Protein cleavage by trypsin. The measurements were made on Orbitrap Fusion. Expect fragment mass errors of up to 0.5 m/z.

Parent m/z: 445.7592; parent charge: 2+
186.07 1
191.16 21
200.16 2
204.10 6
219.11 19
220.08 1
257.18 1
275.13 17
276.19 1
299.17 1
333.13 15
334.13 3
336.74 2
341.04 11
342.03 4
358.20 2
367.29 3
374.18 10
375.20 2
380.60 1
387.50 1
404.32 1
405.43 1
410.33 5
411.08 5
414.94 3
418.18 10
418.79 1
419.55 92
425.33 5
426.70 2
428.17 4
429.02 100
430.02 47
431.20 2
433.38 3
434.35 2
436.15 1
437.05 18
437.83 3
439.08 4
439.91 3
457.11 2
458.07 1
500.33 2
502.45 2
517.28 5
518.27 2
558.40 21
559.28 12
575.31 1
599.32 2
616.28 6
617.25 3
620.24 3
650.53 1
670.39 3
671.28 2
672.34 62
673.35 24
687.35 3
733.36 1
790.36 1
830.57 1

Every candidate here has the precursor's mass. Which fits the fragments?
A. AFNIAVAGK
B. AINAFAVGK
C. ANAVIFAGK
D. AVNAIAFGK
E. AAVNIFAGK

Answer: A (AFNIAVAGK). Matched b and y ion counts: 12 for A, 6 for B, 7 for C, 3 for D and 6 for E.

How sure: 0.99
Fragment annotation: 204.10 = y2 | 275.13 = y3 | 374.18 = y4 | 558.40 = y6 | 672.34 = y7 | 336.74 = y7++ | 410.33 = y8++ | 219.11 = b2 | 333.13 = b3 | 517.28 = b5 | 616.28 = b6 | 687.35 = b7 | 599.32 = b6-NH3 | 670.39 = b7-NH3 | 191.16 = a2 | 418.18 = a4 | 437.05 = p-H2O++ | 375.20 = y4 isotope | 518.27 = b5 isotope | 617.25 = b6 isotope | 673.35 = y7 isotope